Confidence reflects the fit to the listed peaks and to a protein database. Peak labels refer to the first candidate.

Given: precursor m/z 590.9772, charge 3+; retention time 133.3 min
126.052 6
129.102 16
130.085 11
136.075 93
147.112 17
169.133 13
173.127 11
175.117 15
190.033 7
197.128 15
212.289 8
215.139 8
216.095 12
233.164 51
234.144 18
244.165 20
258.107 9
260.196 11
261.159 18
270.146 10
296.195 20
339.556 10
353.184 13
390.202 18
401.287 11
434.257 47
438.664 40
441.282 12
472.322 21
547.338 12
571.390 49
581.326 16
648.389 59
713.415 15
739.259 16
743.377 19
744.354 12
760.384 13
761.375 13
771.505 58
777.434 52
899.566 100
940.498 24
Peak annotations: 129.10 y1-H2O | 130.09 y1-NH3 | 136.08 imm Y | 147.11 y1 | 197.13 int(TL-H2O) | 215.14 int(TL) | 233.16 a2 | 258.11 int(QE) | 260.20 y2 | 261.16 b2 | 390.20 b3 | 434.26 y4 | 547.34 y5 | 648.39 y6 | 760.38 b6 | 777.43 y7 | 940.50 y8
Proposed sequence: FIEIQEAYETLSSIK (0.99)
Mods: none
Elemental formula: C81H127N17O27
Bond coverage: 10 of 14
Protein match: DnaJ homolog subfamily C member 22 (MEDL_12270, A0A8S3QR98)
Residues: 306-320
Organism: Mytilus edulis
Order not shown by the fragments: F1-I2, I4-E6

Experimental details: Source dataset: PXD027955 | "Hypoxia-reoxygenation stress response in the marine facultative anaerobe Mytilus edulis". Sample source (organism): Mytilus edulis. Experimental condition: material: digestive gland mitochondria; extract: phosphoprotein enrichment; treatment: normoxic control. Digest: trypsin. The peptides were measured on Q Exactive.